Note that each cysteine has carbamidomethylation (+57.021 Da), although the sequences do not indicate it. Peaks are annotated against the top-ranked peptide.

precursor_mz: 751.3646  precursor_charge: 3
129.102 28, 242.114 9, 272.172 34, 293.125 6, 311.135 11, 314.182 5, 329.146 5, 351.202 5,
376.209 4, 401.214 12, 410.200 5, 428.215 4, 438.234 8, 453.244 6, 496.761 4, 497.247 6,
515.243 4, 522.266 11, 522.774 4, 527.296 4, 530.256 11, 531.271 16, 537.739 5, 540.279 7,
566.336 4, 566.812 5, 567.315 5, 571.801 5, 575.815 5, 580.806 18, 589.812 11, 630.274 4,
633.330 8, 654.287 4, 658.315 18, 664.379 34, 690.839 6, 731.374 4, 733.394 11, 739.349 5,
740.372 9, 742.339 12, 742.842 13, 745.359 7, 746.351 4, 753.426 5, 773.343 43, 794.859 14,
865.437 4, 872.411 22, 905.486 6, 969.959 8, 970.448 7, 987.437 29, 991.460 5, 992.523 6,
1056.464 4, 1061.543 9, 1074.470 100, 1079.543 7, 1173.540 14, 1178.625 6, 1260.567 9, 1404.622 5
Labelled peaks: int(SPG) 242.114, y2+ 272.172, b4+ 314.182, int(SPGS) 329.146, int(PPGV) 351.202, b9++ 376.209, y3+ 401.214, int(PGSSV) 428.215, int(PPGVS) 438.234, b11++ 453.244, b12++ 496.761, int(PGSSVS) 515.243, y4+ 530.256, b13-H2O++ 531.271, y9++ 537.739, b13++ 540.279, b14-H2O++ 580.806, b14++ 589.812, b15++ 633.330, y5+ 658.315, b8+ 664.379, b16++ 690.839, b17-H2O++ 731.374, b9-H2O+ 733.394, b17++ 740.372, y14-H2O++ 742.339, y14-H2O++ M+1 742.842, precursor-H2O+++ 745.359, y6+ 773.343, y15++ 794.859, y7+ 872.411, b11+ 905.486, y19++ 969.959, y8+ 987.437, b12+ 992.523, y9-H2O+ 1056.464, b13-H2O+ 1061.543, y9+ 1074.470, b13+ 1079.543, y10+ 1173.540, b14+ 1178.625, y11+ 1260.567, y13+ 1404.622
Top hit: GGAKPPGVSPGSSVSDVDQEEPR, confident
Modified residues: none
Explained intensity: 81%
Backbone bonds with an ion: 15 of 22
Observed mass: 2251.072 Da
Order taken from the database: G1-K4, P5-V8, P22-R23

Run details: Sample details: run type: standard. Spectra were acquired by HCD fragmentation. The peptides are synthetic standards.